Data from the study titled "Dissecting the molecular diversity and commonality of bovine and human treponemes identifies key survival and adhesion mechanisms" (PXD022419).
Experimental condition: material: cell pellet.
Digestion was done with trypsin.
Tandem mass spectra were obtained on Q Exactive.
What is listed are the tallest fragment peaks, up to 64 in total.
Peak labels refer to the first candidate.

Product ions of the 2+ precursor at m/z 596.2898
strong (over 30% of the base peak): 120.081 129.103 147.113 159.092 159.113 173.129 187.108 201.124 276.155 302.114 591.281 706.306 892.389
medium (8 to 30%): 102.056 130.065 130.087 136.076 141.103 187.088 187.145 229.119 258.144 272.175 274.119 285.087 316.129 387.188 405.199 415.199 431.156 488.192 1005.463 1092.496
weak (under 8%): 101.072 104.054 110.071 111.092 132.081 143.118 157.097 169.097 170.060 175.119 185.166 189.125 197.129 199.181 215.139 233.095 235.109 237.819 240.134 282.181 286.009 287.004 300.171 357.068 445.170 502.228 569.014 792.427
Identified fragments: y1 +K at 147.113 | y2 +E at 276.155 | y3 +E at 405.199 | y4 +W at 591.281 | y5 +D at 706.306 | y6 +W at 892.389 | y7 +L at 1005.463 | y8 +S at 1092.496 | b2 +VS at 187.108 | y1-18 at 129.103 | y1-17 at 130.087 | y2-18 at 258.144 | y3-18 at 387.188 | b2-18 at 169.097 | b3-18 at 282.181 | a2 at 159.113 | internal SL-28 at 173.129 | internal SL at 201.124 | internal LW-28 at 272.175 | internal WD-28 at 274.119 | internal LW at 300.171 | internal WD at 302.114 | internal WE at 316.129 | internal LWD at 415.199 | internal DWE at 431.156 | internal WEE at 445.170 | internal WDW at 488.192 | internal SLWD at 502.228 | imm E at 102.056 | imm W at 159.092
Interpretation: VSLWDWEEK (secure, 99%)
Formula: C56H78N12O17
Calculated monoisotopic mass: 1190.5608 Da
Precursor mass error: +3.6 ppm
Bond coverage: 8 of 8
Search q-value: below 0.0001
Order not shown by the fragments: none